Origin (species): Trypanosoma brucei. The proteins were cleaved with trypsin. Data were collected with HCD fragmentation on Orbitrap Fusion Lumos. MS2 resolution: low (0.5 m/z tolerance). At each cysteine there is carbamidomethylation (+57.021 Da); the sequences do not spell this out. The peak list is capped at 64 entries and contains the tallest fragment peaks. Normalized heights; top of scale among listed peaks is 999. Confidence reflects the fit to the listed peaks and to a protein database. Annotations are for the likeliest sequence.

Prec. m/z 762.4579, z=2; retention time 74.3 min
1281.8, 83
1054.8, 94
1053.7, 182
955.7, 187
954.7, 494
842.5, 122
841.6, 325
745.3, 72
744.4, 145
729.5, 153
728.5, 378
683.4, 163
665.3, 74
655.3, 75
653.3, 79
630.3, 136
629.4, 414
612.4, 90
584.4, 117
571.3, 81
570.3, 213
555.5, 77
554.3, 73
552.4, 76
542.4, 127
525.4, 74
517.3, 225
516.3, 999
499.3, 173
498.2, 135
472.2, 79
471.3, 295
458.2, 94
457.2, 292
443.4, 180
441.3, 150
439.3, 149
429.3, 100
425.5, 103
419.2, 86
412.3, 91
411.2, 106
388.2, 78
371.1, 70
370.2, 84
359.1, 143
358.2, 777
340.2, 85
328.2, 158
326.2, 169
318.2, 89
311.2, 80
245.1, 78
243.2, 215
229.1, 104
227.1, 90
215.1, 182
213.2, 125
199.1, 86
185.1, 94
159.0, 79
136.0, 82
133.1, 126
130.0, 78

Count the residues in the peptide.
14 residues.

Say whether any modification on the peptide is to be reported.
No, none.

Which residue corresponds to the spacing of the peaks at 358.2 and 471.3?
The separation is 113.1, consistent with leucine or isoleucine (L/I) at residue mass 113.1.

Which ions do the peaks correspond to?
[(130.0, "y1-NH3"), (215.1, "a2"), (243.2, "b2"), (318.2, "y3"), (340.2, "b3-H2O"), (358.2, "b3"), (359.1, "b3 iso1"), (419.2, "y4"), (471.3, "b4"), (472.2, "b4 iso1"), (498.2, "y5-H2O"), (499.3, "y5-NH3"), (516.3, "y5"), (517.3, "y5 iso1"), (542.4, "a5"), (552.4, "b5-H2O"), (570.3, "b5"), (571.3, "b5 iso1"), (612.4, "y6-NH3"), (629.4, "y6"), (630.3, "y6 iso1"), (655.3, "a6"), (665.3, "b6-H2O"), (683.4, "b6"), (728.5, "y7"), (729.5, "y7 iso1"), (841.6, "y8"), (842.5, "y8 iso1"), (954.7, "y9"), (955.7, "y9 iso1"), (1053.7, "y10"), (1054.8, "y10 iso1"), (1281.8, "y12")]

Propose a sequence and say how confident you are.
IEDLVLLVLPTGNK [99%]

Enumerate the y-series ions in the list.
y3, y4, y5, y6, y7, y8, y9, y10 and y12.

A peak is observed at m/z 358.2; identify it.
Peak m/z 358.2 -> b3: the first 3 residues (IED), charge 1+.